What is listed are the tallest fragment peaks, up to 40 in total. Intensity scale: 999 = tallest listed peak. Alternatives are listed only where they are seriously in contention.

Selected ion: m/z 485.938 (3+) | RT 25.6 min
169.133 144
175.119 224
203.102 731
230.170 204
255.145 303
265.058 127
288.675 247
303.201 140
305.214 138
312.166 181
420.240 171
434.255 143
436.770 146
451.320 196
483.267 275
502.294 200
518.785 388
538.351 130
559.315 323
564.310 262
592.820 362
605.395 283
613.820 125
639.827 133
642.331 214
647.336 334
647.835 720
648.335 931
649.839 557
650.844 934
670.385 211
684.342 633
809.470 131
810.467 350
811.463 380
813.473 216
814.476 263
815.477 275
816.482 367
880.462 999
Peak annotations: y1 (175.119) | y2-NH3 (255.145) | b2(2+) (288.675) | cleaved tag (305.214) | y3-NH3 (312.166) | b1 (420.240) | y5 (483.267) | y11(2+) (518.785) | b2-NH3 (559.315) | b9(2+) (564.310) | b10(2+) (592.820) | y8 (684.342) | y10 (880.462)
Candidate: (tmtpro)-DRPVGGSPGGPR (very high, 99%)
Modified residues: a TMTpro tag on the N-terminus | Calculated mass: 1454.7915 Da | Matched intensity: 34% | Cleavages seen: 7 of 11 | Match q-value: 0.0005 | Protein match: E3 ubiquitin-protein ligase ZNRF2 (ZNRF2, Q8NHG8) | Residues: 129-140 | Organism: Homo sapiens | Neutral mass: 1454.792 Da

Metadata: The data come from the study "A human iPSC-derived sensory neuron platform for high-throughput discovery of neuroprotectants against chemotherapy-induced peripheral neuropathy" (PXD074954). Source organism: Homo sapiens. Recorded for this sample: run type: fraction series; extract: Fe-NTA phosphopeptide enrichment; fraction: 19. Protease used: trypsin. Setup: Orbitrap Ascend, HCD.